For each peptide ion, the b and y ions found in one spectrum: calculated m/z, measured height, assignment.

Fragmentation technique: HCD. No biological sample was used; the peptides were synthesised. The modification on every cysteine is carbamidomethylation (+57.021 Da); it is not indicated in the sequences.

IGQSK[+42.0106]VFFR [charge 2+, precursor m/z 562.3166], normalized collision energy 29
mass=171.113, height=17 b_2
mass=175.119, height=14 y_1
mass=299.171, height=14 b_3
mass=322.187, height=15 y_2
mass=469.256, height=63 y_3
mass=505.775, height=5 y_8^2
mass=568.324, height=44 y_4
mass=738.430, height=26 y_5
mass=825.462, height=100 y_6
mass=953.520, height=21 y_7
mass=1010.542, height=92 y_8

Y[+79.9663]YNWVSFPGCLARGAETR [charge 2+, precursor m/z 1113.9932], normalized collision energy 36
mass=175.119, height=34 y_1
mass=276.167, height=76 y_2
mass=407.100, height=32 b_2
mass=476.246, height=4 y_4
mass=521.143, height=30 b_3
mass=533.268, height=25 y_5
mass=594.301, height=100 y_11^2
mass=667.835, height=38 y_12^2
mass=689.369, height=6 y_6
mass=707.223, height=30 b_4
mass=711.351, height=78 y_13^2
mass=760.406, height=5 y_7
mass=760.886, height=39 y_14^2
mass=806.291, height=5 b_5
mass=853.925, height=31 y_15^2
mass=910.947, height=26 y_16^2
mass=992.478, height=8 y_17^2
mass=1187.595, height=30 y_11
mass=1334.663, height=4 y_12
mass=1421.695, height=9 y_13
mass=1520.764, height=4 y_14

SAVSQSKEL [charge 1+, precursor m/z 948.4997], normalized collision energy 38
mass=159.076, height=71 b_2
mass=258.145, height=100 b_3
mass=345.177, height=66 b_4
mass=389.239, height=28 y_3
mass=476.271, height=24 y_4
mass=560.267, height=31 b_6
mass=691.362, height=16 y_6
mass=817.405, height=14 b_8

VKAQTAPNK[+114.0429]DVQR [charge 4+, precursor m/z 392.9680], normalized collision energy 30
mass=175.119, height=17 y_1
mass=228.171, height=4 b_2
mass=264.661, height=6 b_5^2
mass=299.208, height=2 b_3
mass=303.178, height=19 y_2
mass=324.174, height=2 y_7^3
mass=380.209, height=5 y_5^2
mass=402.246, height=30 y_3
mass=427.266, height=2 b_4
mass=437.230, height=7 y_6^2
mass=485.757, height=100 y_7^2
mass=490.599, height=1 y_12^3
mass=517.273, height=39 y_4
mass=521.275, height=2 y_8^2
mass=528.314, height=13 b_5
mass=599.351, height=3 b_6
mass=759.411, height=22 y_5
mass=873.454, height=31 y_6
mass=970.506, height=2 y_7